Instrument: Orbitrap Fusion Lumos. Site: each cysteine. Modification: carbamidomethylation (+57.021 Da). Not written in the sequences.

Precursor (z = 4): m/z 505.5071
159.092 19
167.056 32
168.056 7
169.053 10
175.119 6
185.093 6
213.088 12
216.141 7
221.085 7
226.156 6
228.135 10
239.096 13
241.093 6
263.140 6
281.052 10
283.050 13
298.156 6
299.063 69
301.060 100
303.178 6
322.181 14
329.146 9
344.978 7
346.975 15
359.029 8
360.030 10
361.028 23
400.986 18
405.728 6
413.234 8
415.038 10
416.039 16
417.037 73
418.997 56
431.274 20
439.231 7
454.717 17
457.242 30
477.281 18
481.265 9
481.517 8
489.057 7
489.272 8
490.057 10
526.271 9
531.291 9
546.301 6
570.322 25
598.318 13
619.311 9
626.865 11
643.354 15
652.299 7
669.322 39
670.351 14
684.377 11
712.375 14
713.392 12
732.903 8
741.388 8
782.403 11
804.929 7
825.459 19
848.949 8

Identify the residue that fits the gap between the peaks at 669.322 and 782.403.
A difference of 113.081 is observed; it matches leucine or isoleucine (L/I), residue mass 113.084.

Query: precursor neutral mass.
That works out to 2017.999 Da: (m/z − 1.00728) × 4.

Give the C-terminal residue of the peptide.
K = lysine.

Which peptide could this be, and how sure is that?
KPSGSPDLWKLS[Phospho]PDQRK (99%)

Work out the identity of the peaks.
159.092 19 imm(W)
167.056 32 ?
168.056 7 ?
169.053 10 ?
175.119 6 ?
185.093 6 ?
213.088 12 ?
216.141 7 y3(2+)
221.085 7 ?
226.156 6 b2
228.135 10 ?
239.096 13 ?
241.093 6 ?
263.140 6 ?
281.052 10 ?
283.050 13 ?
298.156 6 ?
299.063 69 ?
301.060 100 ?
303.178 6 ?
322.181 14 y5(2+)
329.146 9 internal-PSGS
344.978 7 ?
346.975 15 ?
359.029 8 ?
360.030 10 ?
361.028 23 ?
400.986 18 ?
405.728 6 ?
413.234 8 y7-98(2+)
415.038 10 ?
416.039 16 ?
417.037 73 ?
418.997 56 ?
431.274 20 y3
439.231 7 b5-18
454.717 17 ?
457.242 30 b5
477.281 18 y8-98(2+)
481.265 9 ?
481.517 8 ?
489.057 7 ?
489.272 8 ?
490.057 10 ?
526.271 9 y8(2+)
531.291 9 ?
546.301 6 y4
570.322 25 y9-98(2+)
598.318 13 ?
619.311 9 y9(2+)
626.865 11 y10-98(2+)
643.354 15 y5
652.299 7 b7-17
669.322 39 b7
670.351 14 ?
684.377 11 y11-98(2+)
712.375 14 y6-98
713.392 12 ?
732.903 8 y12-98(2+)
741.388 8 ?
782.403 11 b8
804.929 7 y14-98(2+)
825.459 19 y7-98
848.949 8 ?